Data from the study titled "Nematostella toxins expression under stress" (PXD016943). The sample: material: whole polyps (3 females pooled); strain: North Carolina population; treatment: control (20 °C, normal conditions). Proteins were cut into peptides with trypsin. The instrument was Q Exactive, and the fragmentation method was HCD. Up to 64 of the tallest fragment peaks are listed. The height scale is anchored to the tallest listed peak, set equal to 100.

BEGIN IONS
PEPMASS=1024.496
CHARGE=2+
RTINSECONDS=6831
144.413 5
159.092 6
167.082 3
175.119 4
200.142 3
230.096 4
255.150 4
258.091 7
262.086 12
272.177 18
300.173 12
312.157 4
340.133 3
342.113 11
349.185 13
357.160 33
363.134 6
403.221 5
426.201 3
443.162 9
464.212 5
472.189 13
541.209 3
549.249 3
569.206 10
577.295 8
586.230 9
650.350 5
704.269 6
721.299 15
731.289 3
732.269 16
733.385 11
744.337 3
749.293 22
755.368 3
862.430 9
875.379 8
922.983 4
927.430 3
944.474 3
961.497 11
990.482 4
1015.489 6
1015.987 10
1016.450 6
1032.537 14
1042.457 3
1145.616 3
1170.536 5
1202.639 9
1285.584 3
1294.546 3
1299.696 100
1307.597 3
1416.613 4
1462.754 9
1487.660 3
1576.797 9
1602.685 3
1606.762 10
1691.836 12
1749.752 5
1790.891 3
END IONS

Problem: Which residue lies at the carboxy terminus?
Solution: R, that is, arginine.

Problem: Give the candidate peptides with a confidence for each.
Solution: C[+57.0215]PVDNYPGLAVEGVLDSSR
Confidence: secure, 99%

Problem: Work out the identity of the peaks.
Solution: y1 = 175.119 | y3 = 349.185 | y4 = 464.212 | y5 = 577.295 | y7 = 733.385 | y8 = 862.430 | y9 = 961.497 | y10 = 1032.537 | y11 = 1145.616 | y12 = 1202.639 | y13 = 1299.696 | y13++ = 650.350 | y14 = 1462.754 | y15 = 1576.797 | y16 = 1691.836 | y17 = 1790.891 | y18++ = 944.474 | b2 = 258.091 | b3 = 357.160 | b4 = 472.189 | b5 = 586.230 | b6 = 749.293 | b9 = 1016.450 | b5-NH3 = 569.206 | b6-H2O = 731.289 | b6-NH3 = 732.269 | a2 = 230.096 | a6 = 721.299 | p-H2O++ = 1015.489 | p-NH3++ = 1015.987 | PVD internal = 312.157 | PVDN internal = 426.201

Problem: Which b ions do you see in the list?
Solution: b2, b3, b4, b5, b6 and b9.

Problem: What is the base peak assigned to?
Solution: The identity of the m/z 1299.696 peak is y13: the last 13 residues (PGLAVEGVLDSSR), charge 1+.